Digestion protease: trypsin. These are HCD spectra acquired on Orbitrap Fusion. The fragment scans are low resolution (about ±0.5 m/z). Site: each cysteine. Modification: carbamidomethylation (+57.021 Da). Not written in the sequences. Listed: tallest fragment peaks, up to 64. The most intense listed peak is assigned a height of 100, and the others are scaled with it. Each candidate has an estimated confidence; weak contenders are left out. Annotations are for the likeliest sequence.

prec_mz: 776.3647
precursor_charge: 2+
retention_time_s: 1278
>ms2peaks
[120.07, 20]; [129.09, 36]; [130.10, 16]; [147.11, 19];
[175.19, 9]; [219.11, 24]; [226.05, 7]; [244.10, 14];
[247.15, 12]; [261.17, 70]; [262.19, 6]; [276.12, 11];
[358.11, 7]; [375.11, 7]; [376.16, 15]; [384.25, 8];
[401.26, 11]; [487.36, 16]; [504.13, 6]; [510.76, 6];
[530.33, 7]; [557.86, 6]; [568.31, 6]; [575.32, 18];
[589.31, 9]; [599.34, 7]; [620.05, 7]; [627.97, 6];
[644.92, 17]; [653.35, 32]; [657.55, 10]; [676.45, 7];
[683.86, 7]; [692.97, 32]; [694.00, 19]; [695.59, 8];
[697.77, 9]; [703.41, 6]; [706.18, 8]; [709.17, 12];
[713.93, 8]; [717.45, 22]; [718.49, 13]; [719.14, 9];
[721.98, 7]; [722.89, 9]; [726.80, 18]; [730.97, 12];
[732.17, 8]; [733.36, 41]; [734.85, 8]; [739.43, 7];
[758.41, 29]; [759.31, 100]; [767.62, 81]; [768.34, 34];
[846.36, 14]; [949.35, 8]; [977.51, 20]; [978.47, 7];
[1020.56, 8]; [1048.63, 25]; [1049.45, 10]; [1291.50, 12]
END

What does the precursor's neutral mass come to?
1550.715 Da, i.e. (m/z − 1.00728) × 2.

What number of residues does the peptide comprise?
Peptide length = 13 residues.

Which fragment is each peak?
{"y1 +K": 147.11, "y2 +N": 261.17, "y3 +D": 376.16, "y4 +Q": 504.13, "y5 +A": 575.32, "y11²⁺": 653.35, "y12²⁺ +F": 726.80, "b2 +VF": 247.15, "b3 +Q": 375.11, "b6 +GER": 717.45, "b7 +E": 846.36, "b8 +M": 977.51, "b9 +A": 1048.63, "b11 +QD": 1291.50, "b12²⁺ +N": 703.41, "y1-H2O": 129.09, "a2": 219.11, "a9": 1020.56, "y8-H2O²⁺ or y4-NH3": 487.36, "parent-H2O²⁺": 767.62, "parent-NH3²⁺": 768.34, "F immonium": 120.07, "b8+i": 978.47, "b9+i": 1049.45}

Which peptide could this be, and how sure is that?
VFQGEREMAQDNK, near certain, 99%

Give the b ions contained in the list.
b2, b3, b6, b7, b8, b9, b11 and b12.

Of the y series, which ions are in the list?
y1, y2, y3, y4, y5, y11 and y12.

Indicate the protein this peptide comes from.
Chaperone protein DnaK (dnaK, A0A7Y7QSV5, Sphingomonas sanguinis), residues 435 to 447.